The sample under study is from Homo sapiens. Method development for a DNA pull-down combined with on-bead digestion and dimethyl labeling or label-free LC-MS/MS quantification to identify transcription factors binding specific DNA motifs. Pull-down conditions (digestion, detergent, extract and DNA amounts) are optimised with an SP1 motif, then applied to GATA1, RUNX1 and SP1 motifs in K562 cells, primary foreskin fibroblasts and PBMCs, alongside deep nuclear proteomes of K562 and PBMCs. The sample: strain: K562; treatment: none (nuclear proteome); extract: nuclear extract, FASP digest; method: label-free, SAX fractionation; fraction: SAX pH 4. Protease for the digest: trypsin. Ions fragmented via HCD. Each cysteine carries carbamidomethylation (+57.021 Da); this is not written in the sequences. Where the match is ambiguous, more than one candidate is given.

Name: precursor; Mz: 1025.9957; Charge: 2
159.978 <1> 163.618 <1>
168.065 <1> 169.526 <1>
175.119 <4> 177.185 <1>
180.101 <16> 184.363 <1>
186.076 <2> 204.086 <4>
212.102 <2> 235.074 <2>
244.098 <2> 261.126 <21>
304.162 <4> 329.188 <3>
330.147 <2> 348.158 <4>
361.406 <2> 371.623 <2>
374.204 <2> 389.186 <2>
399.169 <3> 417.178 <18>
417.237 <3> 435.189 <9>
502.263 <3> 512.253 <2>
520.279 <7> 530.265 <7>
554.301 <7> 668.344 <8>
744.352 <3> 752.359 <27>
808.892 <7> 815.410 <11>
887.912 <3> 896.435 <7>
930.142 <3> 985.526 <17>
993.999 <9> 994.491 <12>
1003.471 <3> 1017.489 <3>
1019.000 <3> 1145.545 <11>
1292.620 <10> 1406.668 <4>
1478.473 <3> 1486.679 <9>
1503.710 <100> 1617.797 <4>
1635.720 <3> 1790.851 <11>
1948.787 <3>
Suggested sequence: LM(ox)SSLPNFCGIFNHLER (confidence 99%)
Modifications: oxidation on M2 | Chemical formula: C90H139N25O26S2 | Precursor mass error: +0.2 ppm | Bond coverage: 14 of 16 | Taxon: Homo sapiens | Order taken from the database: L1-M2, G10-I11
Peak identities:
175.119: y1+
304.162: y2+
417.237: y3+
554.301: y4+
668.344: y5+
815.410: y6+
985.526: y8+
1145.545: y9+
1292.620: y10+
1406.668: y11+
1503.710: y12+
752.359: y12++
808.892: y13++
1790.851: y15+
261.126: b2+
348.158: b3+
435.189: b4+
1486.679: y12-NH3+
330.147: b3-H2O+
417.178: b4-H2O+
530.265: b5-H2O+
993.999: prec-CH4SO++
1017.489: prec-NH3++
212.102: internal PN
235.074: internal M(ox)S